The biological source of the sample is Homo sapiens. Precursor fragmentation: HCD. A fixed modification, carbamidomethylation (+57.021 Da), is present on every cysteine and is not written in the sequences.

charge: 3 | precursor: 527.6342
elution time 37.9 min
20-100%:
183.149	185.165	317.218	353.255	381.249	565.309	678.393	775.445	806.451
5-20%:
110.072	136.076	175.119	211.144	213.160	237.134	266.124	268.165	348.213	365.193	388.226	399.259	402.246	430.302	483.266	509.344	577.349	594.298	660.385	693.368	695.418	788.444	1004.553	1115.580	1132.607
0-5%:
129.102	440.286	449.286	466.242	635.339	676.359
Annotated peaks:
175.119,y1 +R
402.246,y3 +NI
565.309,y4 +Y
775.445,y6 +PL
388.226,y6^2
1004.553,y8 +TQ
1132.607,y9 +Q
635.339,y10^2 +H
213.160,b2 +IV
449.286,b4 +VH
577.349,b5 +Q
678.393,b6 +T
806.451,b7 +Q
1115.580,y9-NH3
676.359,y11-NH3^2
660.385,b6-H2O
788.444,b7-H2O
185.165,a2
183.149,int PL-CO
211.144,int PL
237.134,int VH
266.124,int HQ
365.193,int VHQ
466.242,int VHQT
110.072,Imm-H
136.076,Imm-Y
Putative IDs:
1. IVVHQTQPLYNIR [0.99]
PTMs: none
Formula: C72H117N21O19
Error: -1.7 ppm
Source protein: Polycomb group RING finger protein 6 (PCGF6, Q9BYE7)
Position in protein: 174-186